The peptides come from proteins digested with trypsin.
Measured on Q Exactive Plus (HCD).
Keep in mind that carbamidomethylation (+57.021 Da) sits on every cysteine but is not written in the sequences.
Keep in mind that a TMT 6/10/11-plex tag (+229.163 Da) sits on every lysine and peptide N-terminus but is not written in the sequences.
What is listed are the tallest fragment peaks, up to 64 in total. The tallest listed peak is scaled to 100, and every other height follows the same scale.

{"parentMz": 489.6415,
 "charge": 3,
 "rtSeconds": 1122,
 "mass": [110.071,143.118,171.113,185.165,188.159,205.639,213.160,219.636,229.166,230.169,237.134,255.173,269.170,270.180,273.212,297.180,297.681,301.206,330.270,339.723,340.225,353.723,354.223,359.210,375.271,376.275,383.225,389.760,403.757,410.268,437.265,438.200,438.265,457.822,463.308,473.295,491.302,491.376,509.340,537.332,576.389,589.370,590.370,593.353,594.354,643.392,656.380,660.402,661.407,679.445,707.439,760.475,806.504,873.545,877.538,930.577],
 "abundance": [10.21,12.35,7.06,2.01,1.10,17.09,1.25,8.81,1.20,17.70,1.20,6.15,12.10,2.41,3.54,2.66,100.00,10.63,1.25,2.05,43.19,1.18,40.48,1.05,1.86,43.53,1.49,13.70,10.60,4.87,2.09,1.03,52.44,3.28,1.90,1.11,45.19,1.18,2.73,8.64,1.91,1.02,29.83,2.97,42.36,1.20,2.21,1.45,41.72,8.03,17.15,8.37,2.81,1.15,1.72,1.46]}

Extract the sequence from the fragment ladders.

The precursor has m/z 489.6415 and charge 3+, which gives a neutral mass of 1465.903 Da.

Stepping through the y ions from the C-terminus, beginning from water plus a proton (19.018):
y1 376.275: +357.257 = K(+229.16)
y2 491.302: +115.027 = D
y3 590.370: +99.068 = V
y4 661.407: +71.037 = A
y5 760.475: +99.068 = V
y7 930.577: +170.102 = perhaps A + V, or G + L/I (order unknown)
From the last y ion to the whole peptide (MH+): 536.33 = residues not identified by this step

b ladder from the N-terminus, baseline proton = 1.007:
b1 301.206: +300.199 = A with the terminal +229.16
b2 438.265: +137.059 = H
b3 537.332: +99.067 = V
b4 594.354: +57.022 = G
b5 707.439: +113.085 = L/I
b6 806.504: +99.065 = V
b7 877.538: +71.034 = A
What is left from the last b ion to MH+ less water: 571.36 = residues not identified by this step

Spectrum assigned to AHVGLVAVDK (calc. 1465.902 Da). The mass differences alone cannot distinguish L from I.

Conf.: firm
Explained peaks: b4^2 (297.681), b2 (438.265), y2 (491.302), y1 (376.275), b4 (594.354), y4 (661.407), b5^2 (354.223), y3 (590.370), tag ion (230.169), b5 (707.439), internal-GL-CO (143.118), b3^2 (269.170), b1 (301.206), b6^2 (403.757), immonium H (110.071), b2^2 (219.636), b3 (537.332), y5 (760.475), a5 (679.445), internal-GL (171.113), a2 (410.268), a1 (273.212), b6 (806.504), a3 (509.340), internal-VGL (270.180), internal-LV-CO (185.165), b7 (877.538), y7 (930.577), internal-LV (213.160), internal-HV (237.134), y4-H2O (643.392), y2-H2O (473.295)